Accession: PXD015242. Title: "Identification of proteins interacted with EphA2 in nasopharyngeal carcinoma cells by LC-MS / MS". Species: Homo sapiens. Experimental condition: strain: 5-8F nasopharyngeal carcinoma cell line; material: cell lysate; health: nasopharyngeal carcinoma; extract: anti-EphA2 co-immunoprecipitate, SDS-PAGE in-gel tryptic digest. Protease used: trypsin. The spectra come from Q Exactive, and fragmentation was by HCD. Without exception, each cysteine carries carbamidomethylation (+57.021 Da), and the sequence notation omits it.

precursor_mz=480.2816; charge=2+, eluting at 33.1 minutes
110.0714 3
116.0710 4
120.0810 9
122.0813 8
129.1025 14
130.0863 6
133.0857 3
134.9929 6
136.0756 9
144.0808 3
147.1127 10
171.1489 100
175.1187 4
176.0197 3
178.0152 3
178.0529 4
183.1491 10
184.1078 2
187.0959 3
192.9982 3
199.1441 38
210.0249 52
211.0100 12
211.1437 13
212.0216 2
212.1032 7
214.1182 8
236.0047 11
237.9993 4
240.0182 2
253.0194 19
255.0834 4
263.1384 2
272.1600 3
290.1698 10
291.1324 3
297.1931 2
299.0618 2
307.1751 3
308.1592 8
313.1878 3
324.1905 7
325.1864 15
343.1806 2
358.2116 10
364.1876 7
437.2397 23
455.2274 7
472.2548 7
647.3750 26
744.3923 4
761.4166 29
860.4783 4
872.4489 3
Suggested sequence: VVNPLFE[+14.0157]K, probability 90%
PTMs: methylation on E7
Molecular formula: C46H74N10O12
Precursor mass error: -0.1 ppm
From protein: Large ribosomal subunit protein eL8 (RPL7A, P62424)
Location: 27-34
Measured neutral mass: 958.549 Da
Residues the ladder does not order: P4-L5
Fragment assignments: 147.11 [y1] | 290.17 [y2] | 437.24 [y3] | 647.38 [y5] | 324.19 [y5^2+] | 761.42 [y6] | 860.48 [y7] | 199.14 [b2] | 313.19 [b3] | 129.10 [y1-H2O] | 130.09 [y1-NH3] | 272.16 [y2-H2O] | 744.39 [y6-NH3] | 171.15 [a2] | 183.15 [PL-CO internal] | 184.11 [NP-CO internal] | 211.14 [PL internal] | 212.10 [NP internal] | 214.12 [VN internal] | 263.14 [FE[+14.0157]-CO internal] | 291.13 [FE[+14.0157] internal] | 325.19 [NPL internal] | 358.21 [PLF internal] | 472.25 [NPLF internal] | 120.08 [imm F]